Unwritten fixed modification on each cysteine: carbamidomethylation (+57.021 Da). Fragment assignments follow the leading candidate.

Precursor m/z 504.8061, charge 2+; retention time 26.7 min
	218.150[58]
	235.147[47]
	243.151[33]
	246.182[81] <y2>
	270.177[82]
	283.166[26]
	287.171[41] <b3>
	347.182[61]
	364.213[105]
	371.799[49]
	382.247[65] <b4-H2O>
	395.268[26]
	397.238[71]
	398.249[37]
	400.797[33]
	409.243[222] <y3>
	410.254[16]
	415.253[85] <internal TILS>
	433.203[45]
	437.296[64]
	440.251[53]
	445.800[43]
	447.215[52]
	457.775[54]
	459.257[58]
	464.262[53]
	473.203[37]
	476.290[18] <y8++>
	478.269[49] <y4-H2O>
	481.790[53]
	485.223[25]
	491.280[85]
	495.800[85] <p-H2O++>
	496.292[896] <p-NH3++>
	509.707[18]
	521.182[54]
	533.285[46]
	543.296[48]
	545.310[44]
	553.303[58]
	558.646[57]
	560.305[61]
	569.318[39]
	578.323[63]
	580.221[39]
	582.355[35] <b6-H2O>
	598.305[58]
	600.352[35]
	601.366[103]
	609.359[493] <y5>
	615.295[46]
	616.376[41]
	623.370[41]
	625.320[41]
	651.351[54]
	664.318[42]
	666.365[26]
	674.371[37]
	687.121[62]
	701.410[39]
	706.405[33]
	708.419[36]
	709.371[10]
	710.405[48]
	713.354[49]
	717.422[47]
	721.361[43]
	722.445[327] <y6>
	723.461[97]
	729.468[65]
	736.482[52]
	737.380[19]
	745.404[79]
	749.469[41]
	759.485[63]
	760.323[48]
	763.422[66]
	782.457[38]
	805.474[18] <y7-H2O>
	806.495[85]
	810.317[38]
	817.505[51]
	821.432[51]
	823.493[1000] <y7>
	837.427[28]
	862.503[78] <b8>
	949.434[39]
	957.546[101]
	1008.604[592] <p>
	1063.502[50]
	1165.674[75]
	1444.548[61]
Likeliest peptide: GKTILSYVK - 0.99
Mods: none | Elemental formula: C47H81N11O13 | Theoretical neutral mass: 1007.6015 Da | Precursor error: -3.8 ppm | Cleavages seen: 7 of 8 | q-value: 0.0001

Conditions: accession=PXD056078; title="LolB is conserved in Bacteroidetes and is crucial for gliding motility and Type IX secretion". This one is from Flavobacterium johnsoniae. Enzyme: trypsin. The peptides were measured on timsTOF Pro.